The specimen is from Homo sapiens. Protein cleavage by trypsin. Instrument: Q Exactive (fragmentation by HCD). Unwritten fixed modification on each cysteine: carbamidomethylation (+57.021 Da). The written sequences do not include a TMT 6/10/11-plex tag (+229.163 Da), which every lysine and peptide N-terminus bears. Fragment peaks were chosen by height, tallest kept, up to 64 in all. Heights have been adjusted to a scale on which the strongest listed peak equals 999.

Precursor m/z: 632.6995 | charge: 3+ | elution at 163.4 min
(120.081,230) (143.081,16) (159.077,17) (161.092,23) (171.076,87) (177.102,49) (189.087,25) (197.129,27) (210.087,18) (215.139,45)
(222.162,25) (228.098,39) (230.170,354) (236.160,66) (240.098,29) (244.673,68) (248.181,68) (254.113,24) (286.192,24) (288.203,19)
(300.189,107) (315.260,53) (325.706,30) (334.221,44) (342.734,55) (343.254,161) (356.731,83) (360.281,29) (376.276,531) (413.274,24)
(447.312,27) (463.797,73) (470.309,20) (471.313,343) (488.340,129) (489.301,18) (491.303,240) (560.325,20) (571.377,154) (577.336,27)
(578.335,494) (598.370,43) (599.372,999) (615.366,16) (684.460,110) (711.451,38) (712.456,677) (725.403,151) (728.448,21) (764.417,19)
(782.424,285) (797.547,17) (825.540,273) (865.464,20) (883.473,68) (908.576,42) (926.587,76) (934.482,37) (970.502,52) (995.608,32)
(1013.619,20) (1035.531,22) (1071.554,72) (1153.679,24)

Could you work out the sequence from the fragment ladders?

The uncharged mass of the precursor at m/z 632.6995 (3+) is 1895.077 Da.

From a start of water plus a proton (19.018), the y ions read from the C-terminal end:
y1 376.276: +357.258 = K(+229.16)
y2 491.303: +115.027 = D
y3 578.335: +87.032 = S
y4 725.403: +147.068 = F
y5 782.424: +57.021 = G
y6 883.473: +101.049 = T
y7 970.502: +87.029 = S
y8 1071.554: +101.052 = T
Whole peptide (MH+) minus the last y ion: 824.53 = unidentified residues

b ladder from the N-terminus, baseline proton = 1.007:
b1 343.254: +342.247 = L/I with the terminal +229.16
b2 471.313: +128.059 = Q
b3 599.372: +128.059 = Q
b4 712.456: +113.084 = L/I
b5 825.540: +113.084 = L/I
b6 926.587: +101.047 = T
b7 1013.619: +87.032 = S

This spectrum was matched to IQQILTSTGFSDK, which has a computed mass of 1895.077 Da. Note that the steps do not separate L from I.

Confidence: secure
Assigned peaks: 376.28 is y1+ +K, 491.30 is y2+ +D, 578.34 is y3+ +S, 725.40 is y4+ +F, 782.42 is y5+ +G, 883.47 is y6+ +T, 970.50 is y7+ +S, 1071.55 is y8+ +T, 343.25 is b1+ +I, 471.31 is b2+ +Q, 599.37 is b3+ +Q, 712.46 is b4+ +I, 825.54 is b5+ +L, 926.59 is b6+ +T, 1013.62 is b7+ +S, 560.33 is y3-H2O+, 764.42 is y5-H2O+, 865.46 is y6-H2O+, 908.58 is b6-H2O+, 995.61 is b7-H2O+, 1153.68 is b9-H2O+, 315.26 is a1+, 571.38 is a3+, 684.46 is a4+, 797.55 is a5+, 159.08 is internal TG, 161.09 is internal TS-CO, 171.08 is internal TS-H2O, 189.09 is internal TS, 197.13 is internal LT-H2O, 215.14 is internal LT, 120.08 is immonium F, 230.17 is intact tag